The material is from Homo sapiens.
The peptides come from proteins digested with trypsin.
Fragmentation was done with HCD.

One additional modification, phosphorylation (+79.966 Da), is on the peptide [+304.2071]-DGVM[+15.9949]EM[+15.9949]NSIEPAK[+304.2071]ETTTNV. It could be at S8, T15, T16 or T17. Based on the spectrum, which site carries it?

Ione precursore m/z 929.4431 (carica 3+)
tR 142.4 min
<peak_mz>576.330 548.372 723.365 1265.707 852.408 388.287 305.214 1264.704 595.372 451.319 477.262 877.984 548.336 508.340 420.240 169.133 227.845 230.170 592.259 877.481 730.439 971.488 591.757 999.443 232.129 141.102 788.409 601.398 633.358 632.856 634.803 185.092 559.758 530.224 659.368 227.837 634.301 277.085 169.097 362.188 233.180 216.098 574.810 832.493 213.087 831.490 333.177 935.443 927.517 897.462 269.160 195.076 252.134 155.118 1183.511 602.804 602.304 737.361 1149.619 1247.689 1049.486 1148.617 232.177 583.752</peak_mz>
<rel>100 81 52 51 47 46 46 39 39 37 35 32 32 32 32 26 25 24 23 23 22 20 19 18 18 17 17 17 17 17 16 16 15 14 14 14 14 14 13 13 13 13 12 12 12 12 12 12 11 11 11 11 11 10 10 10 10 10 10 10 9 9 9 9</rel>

S8 is the site: [+304.2071]-DGVM[+15.9949]EM[+15.9949]NS[+79.9663]IEPAK[+304.2071]ETTTNV. The signal assigned to y9^2 at 632.856 and y9 at 1264.704 is compatible with S8 and not with T15. Localization to S8 is in line with y9^2 at 632.856 and y9 at 1264.704; localization to T16 is not. The modification must be on S8, not on T17, to fit y3 at 333.177, y9^2 at 632.856 and y9 at 1264.704.

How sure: very strong, 99%
Fragment annotation: {"576.330": "b3", "723.365": "b4", "1265.707": "y9 iso1", "852.408": "b5", "305.214": "whole tag", "1264.704": "y9", "477.262": "b2", "548.336": "a3", "420.240": "b1", "730.439": "internal EPAK[+304.2071]", "999.443": "b6", "232.129": "y2", "788.409": "b5-CH4SO", "601.398": "internal PAK[+304.2071]", "633.358": "y9^2 iso1", "632.856": "y9^2", "659.368": "b4-CH4SO", "832.493": "internal PAK[+304.2071]ET iso1", "831.490": "internal PAK[+304.2071]ET", "333.177": "y3", "935.443": "b6-CH4SO", "1247.689": "y9-NH3", "1049.486": "b7-CH4SO"}